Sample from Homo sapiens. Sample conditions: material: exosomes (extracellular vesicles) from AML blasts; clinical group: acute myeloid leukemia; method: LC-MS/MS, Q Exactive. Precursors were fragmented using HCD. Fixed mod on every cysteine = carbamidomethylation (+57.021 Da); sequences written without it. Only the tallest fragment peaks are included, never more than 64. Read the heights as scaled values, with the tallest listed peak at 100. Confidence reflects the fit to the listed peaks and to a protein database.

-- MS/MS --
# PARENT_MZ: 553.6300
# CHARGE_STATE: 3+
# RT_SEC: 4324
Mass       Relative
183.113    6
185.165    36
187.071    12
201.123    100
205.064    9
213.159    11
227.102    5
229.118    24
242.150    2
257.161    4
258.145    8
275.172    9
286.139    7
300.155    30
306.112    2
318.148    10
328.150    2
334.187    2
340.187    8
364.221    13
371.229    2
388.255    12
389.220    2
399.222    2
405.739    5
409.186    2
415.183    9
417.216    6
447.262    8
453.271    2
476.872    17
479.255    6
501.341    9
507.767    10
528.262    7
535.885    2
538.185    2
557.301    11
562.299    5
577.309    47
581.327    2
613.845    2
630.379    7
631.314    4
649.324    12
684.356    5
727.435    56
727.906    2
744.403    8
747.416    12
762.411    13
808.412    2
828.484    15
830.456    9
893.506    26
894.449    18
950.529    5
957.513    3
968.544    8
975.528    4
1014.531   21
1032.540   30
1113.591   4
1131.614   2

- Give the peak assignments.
  a2: 201.123
y6: 727.435
internal-LV-CO: 185.165
internal-LGE: 300.155
y9: 1032.540
b2: 229.118
y9-H2O: 1014.531
y7: 828.484
y6++: 364.221
internal-GE: 187.071
y3: 388.255
internal-LV: 213.159
y10-H2O++: 557.301
y9-H2O++: 507.767
y4: 501.341
internal-GM[+15.9949]: 205.064
y2: 275.172
b4: 415.183
y9-CH4SO: 968.544
internal-PEI: 340.187
a3: 258.145
b3: 286.139
b5: 528.262
y5: 630.379
internal-LVGM[+15.9949]: 417.216
y8-H2O++: 479.255
b7: 684.356
y7-H2O++: 405.739
internal-PE: 227.102
y2-H2O: 257.161
y10-H2O: 1113.591
y8-H2O: 957.513
y11-H2O++: 613.845
internal-PEIIQ: 581.327
internal-GELV: 399.222
internal-GM[+15.9949]T: 306.112
y10: 1131.614
internal-TPE: 328.150
internal-PEII: 453.271
y3-NH3: 371.229
internal-IQ: 242.150

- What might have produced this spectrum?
  1. DLGELVGM[+15.9949]TPEIIQK, 0.99

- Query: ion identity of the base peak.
  m/z 201.123 is labelled a2, which refers to the first 2 residues (DL), charge 1+, minus CO.

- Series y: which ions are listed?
  y2, y3, y4, y5, y6, y7, y9 and y10.

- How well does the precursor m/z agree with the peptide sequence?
  The error is +5.1 ppm, given a calculated m/z of 553.6272.